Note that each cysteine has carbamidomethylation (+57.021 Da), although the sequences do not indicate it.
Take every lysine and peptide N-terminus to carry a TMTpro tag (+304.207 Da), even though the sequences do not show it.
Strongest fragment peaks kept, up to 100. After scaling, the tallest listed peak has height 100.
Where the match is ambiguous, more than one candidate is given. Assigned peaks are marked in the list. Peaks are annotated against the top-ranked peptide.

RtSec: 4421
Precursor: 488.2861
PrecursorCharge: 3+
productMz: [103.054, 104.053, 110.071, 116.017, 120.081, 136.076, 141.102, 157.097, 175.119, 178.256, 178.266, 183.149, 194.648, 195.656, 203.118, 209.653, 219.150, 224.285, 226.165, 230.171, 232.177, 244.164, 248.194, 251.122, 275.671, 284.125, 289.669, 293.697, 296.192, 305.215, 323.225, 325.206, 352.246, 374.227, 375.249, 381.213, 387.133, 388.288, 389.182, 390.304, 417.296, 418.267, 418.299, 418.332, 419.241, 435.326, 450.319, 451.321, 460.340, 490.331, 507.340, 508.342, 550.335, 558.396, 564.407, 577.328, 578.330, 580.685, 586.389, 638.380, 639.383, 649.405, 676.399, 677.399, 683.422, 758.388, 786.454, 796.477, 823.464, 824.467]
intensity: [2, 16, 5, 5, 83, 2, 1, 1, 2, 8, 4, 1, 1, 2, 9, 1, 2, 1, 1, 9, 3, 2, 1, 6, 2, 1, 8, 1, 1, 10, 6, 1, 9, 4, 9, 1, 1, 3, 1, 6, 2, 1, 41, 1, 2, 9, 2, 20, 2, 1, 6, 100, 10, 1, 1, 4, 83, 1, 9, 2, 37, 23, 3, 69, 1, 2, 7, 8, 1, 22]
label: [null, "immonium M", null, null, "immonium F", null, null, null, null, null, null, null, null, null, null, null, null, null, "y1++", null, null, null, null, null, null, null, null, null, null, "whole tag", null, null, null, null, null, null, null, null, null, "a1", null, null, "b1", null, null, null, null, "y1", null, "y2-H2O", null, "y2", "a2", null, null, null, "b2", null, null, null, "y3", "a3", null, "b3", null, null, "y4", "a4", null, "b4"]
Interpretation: LCVFMGK (99%)
PTMs: only the fixed ones
Molecular formula: C54[13C]14H113N11[15N]4O15S2
Observed mass: 1461.836 Da
Residues the ladder does not order: none

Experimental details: Taxon: Mus musculus. The sample: material: heart. Proteins were cut into peptides with trypsin. Instrument = Orbitrap Fusion Lumos; fragmentation = HCD.